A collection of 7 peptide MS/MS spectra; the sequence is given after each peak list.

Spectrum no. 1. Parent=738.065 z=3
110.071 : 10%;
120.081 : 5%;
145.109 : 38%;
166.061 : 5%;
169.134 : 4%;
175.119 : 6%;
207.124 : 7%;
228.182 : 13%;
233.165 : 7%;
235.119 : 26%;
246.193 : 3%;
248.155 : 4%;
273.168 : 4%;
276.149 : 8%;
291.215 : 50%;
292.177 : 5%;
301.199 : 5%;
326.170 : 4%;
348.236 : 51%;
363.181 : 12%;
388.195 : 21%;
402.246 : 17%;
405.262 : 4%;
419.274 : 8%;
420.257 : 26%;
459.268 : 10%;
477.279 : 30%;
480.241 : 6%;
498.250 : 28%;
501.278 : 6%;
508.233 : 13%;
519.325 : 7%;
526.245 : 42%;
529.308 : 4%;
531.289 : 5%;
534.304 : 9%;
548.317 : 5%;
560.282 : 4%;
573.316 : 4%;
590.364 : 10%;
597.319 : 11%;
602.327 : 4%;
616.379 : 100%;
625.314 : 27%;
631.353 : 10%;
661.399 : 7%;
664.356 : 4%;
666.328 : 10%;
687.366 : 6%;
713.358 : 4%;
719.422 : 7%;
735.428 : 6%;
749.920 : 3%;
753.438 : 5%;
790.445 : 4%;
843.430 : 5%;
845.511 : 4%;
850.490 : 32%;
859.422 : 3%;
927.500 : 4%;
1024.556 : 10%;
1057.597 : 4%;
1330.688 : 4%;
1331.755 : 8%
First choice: (+144.10)-QDLPDAMK(+144.10)PHEIQEK(+144.10) as its M+1 isotope
How sure: very strong, 99%
Lower-ranked matches: none in contention
Share of listed intensity explained: 28%
Fragment ions:
- y1, 291.215
- y2, 420.257
- y3, 548.317
- y4, 661.399
- y5, 790.445
- y6, 927.500
- y7, 1024.556
- y10^2, 749.920
- b1, 273.168
- b2, 388.195
- b3, 501.278
- b5, 713.358
- y2-18, 402.246
- y3-17, 531.289
- DLP internal, 326.170
- PDAMK(+144.10) internal, 687.366
- imm. H, 110.071
- whole tag, 145.109

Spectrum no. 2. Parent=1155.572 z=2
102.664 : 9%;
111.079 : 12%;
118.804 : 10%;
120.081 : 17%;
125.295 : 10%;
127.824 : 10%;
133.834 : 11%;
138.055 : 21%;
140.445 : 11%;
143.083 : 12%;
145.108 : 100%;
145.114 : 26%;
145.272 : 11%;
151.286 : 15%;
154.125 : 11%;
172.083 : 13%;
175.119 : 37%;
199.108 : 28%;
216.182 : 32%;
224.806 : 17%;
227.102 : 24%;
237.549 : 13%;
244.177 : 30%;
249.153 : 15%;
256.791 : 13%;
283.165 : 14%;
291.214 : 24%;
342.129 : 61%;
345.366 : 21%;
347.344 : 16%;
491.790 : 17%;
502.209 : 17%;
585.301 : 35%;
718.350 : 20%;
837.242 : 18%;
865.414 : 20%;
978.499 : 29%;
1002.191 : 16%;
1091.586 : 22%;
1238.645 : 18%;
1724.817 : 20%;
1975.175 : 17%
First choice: (+144.10)-VPEDPTQC(+57.02)FLLFANQTER as its M+1 isotope
How sure: strong, 90%
Lower-ranked matches: none in contention
Share of listed intensity explained: 49%
Fragment ions:
- y1, 175.119
- y6, 718.350
- y7, 865.414
- y8, 978.499
- y9, 1091.586
- y10, 1238.645
- y14, 1724.817
- b1, 244.177
- b4, 585.301
- a1, 216.182
- PED internal, 342.129
- imm. F, 120.081
- whole tag, 145.108

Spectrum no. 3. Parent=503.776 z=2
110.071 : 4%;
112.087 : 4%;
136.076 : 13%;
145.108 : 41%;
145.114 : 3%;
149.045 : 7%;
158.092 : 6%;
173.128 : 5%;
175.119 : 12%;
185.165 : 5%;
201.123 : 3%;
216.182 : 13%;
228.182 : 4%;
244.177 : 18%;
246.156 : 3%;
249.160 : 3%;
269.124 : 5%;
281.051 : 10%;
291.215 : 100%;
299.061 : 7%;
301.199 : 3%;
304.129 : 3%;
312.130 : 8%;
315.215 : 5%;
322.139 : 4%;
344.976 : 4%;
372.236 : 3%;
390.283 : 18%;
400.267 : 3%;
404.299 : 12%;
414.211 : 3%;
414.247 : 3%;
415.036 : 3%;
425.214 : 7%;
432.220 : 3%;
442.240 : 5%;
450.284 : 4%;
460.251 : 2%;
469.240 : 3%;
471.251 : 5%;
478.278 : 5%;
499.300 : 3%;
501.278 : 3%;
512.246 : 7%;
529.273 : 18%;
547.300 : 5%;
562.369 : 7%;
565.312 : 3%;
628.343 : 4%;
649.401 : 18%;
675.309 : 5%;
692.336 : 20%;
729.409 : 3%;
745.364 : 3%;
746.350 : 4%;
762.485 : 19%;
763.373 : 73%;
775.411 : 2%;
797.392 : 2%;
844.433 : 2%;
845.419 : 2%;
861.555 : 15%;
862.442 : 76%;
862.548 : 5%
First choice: (+144.10)-VAYSLD(-18.01)GR
How sure: strong, 90%
Lower-ranked matches: none in contention
Share of listed intensity explained: 43%
Fragment ions:
- y1, 175.119
- y4, 442.240
- y5, 529.273
- y6, 692.336
- y7, 763.373
- b1, 244.177
- b2, 315.215
- b3, 478.278
- b4, 565.312
- b6, 775.411
- y1-17, 158.092
- y3-17, 312.130
- y4-17, 425.214
- y5-17, 512.246
- y6-17, 675.309
- y7-18, 745.364
- y7-17, 746.350
- b4-18, 547.300
- a1, 216.182
- a3, 450.284
- AYS-18 internal, 304.129
- AYS internal, 322.139
- imm. R-17, 112.087
- imm. Y, 136.076
- whole tag, 145.108

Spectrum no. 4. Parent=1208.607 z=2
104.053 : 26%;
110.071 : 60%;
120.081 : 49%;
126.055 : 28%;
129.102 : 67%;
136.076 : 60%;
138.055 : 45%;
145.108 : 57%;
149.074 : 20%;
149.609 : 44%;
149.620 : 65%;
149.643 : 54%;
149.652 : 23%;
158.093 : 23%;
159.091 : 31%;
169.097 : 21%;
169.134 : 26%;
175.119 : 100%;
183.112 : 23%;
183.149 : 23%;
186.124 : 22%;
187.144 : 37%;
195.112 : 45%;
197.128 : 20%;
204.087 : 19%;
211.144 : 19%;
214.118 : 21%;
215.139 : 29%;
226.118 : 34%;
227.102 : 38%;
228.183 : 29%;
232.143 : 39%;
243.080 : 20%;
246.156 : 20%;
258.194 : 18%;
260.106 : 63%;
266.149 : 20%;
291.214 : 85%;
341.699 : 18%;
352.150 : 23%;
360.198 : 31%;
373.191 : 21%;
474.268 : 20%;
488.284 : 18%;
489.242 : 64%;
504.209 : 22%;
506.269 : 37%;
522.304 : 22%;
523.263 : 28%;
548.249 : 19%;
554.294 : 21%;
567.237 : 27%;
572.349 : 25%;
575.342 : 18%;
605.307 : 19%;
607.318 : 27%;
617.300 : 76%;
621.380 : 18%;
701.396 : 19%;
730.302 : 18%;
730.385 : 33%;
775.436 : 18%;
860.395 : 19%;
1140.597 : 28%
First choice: (+144.10)-SQEQITDSLEYYLEVNIAR as its M+1 isotope
How sure: very strong, 99%
Lower-ranked matches: none in contention
Share of listed intensity explained: 27%
Fragment ions:
- y1, 175.119
- y2, 246.156
- y5, 572.349
- y6, 701.396
- y9, 1140.597
- b1, 232.143
- b2, 360.198
- b3, 489.242
- b4, 617.300
- b5, 730.385
- y1-17, 158.093
- imm. Y, 136.076
- whole tag, 145.108

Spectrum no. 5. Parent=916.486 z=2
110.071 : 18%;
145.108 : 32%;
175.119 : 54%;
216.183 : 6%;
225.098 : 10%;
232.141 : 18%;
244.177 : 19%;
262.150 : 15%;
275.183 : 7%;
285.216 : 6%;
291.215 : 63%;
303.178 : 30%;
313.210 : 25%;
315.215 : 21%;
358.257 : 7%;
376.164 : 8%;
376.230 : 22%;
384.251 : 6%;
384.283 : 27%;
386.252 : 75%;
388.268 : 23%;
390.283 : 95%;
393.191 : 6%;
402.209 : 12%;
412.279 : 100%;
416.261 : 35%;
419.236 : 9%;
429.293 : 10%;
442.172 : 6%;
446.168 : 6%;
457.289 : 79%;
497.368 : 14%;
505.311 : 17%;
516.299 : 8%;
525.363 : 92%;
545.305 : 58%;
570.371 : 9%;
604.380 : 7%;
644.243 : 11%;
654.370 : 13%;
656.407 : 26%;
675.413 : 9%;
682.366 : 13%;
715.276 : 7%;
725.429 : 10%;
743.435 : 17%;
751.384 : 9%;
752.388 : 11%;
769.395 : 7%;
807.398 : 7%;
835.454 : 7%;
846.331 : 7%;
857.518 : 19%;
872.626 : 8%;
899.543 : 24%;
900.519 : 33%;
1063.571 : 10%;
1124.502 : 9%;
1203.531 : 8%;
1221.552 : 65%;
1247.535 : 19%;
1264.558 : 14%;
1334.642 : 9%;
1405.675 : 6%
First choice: (+144.10)-SALEHSVQC(+57.02)AVDVK(+144.10) as its M+1 isotope
How sure: very strong, 98%
Lower-ranked matches: none in contention
Share of listed intensity explained: 33%
Fragment ions:
- y1, 291.215
- y2, 390.283
- y3, 505.311
- y4, 604.380
- y5, 675.413
- y6, 835.454
- b1, 232.141
- b2, 303.178
- b3, 416.261
- b4, 545.305
- b5, 682.366
- b6, 769.395
- b6-18, 751.384
- a2, 275.183
- a3, 388.268
- a5, 654.370
- C(+57.02)AVD internal, 446.168
- imm. H, 110.071
- whole tag, 145.108
- b6-18 M+1, 752.388

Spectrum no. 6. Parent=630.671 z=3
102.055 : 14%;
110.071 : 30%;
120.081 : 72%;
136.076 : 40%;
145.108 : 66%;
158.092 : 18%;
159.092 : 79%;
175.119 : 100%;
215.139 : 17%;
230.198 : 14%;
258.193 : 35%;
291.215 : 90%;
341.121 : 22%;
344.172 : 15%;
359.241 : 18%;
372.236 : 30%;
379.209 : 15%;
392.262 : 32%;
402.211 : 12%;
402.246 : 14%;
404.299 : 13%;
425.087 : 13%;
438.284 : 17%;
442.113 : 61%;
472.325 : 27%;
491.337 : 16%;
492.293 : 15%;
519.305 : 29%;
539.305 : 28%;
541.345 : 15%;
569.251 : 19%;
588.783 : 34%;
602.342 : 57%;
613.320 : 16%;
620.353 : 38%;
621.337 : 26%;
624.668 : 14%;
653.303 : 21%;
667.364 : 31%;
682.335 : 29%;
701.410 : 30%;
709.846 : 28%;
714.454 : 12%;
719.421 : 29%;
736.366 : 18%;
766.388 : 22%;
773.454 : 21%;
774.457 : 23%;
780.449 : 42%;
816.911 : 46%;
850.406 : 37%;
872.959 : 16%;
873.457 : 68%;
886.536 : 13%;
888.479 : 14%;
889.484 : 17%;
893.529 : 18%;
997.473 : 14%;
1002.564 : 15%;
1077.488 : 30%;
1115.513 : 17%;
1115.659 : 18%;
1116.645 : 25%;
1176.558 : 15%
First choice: (+144.10)-FSLEN(+0.98)NFLLQHNIR
How sure: strong, 95%
Lower-ranked matches: none in contention
Share of listed intensity explained: 31%
Fragment ions:
- y1, 175.119
- y3, 402.246
- y4, 539.305
- y5, 667.364
- y6, 780.449
- y7, 893.529
- b2, 379.209
- b3, 492.293
- b4, 621.337
- b5, 736.366
- b6, 850.406
- b7, 997.473
- y1-17, 158.092
- precursor-18^3, 624.668
- imm. E, 102.055
- imm. H, 110.071
- imm. F, 120.081
- whole tag, 145.108

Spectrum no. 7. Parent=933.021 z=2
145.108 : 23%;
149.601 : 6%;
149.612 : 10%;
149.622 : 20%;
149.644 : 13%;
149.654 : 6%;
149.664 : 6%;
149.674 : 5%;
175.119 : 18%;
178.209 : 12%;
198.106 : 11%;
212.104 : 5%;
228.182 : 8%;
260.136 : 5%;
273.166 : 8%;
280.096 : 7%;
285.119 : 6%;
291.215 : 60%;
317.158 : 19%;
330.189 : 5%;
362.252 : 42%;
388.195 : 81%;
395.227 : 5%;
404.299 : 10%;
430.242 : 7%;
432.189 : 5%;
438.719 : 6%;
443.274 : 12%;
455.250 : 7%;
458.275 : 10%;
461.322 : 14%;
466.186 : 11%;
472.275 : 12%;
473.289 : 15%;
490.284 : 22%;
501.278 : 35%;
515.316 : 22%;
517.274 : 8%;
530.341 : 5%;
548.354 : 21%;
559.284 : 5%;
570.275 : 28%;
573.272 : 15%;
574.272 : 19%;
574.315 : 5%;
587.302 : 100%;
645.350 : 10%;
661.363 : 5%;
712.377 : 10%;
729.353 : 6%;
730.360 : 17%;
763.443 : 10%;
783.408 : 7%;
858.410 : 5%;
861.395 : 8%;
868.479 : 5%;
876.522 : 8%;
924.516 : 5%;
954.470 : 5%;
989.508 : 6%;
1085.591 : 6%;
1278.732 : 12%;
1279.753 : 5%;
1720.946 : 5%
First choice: (+144.10)-RGNN(+0.98)TTSLLSQSVAK(+144.10)
How sure: very strong, 99%
Lower-ranked matches: none in contention
Share of listed intensity explained: 40%
Fragment ions:
- y1, 291.215
- y2, 362.252
- y3, 461.322
- y4, 548.354
- y6, 763.443
- y7, 876.522
- y11, 1278.732
- b3, 472.275
- b4, 587.302
- b7^2, 438.719
- b8, 989.508
- y4-18, 530.341
- b3-17, 455.250
- b4-17, 570.275
- precursor-17^2, 924.516
- whole tag, 145.108

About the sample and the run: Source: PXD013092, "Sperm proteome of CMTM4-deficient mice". The material is from Mus musculus. Experimental condition: material: sperm; itraq mix: Cmtm4 knockout and wild type. Protease for the digest: trypsin. Instrument | Q Exactive.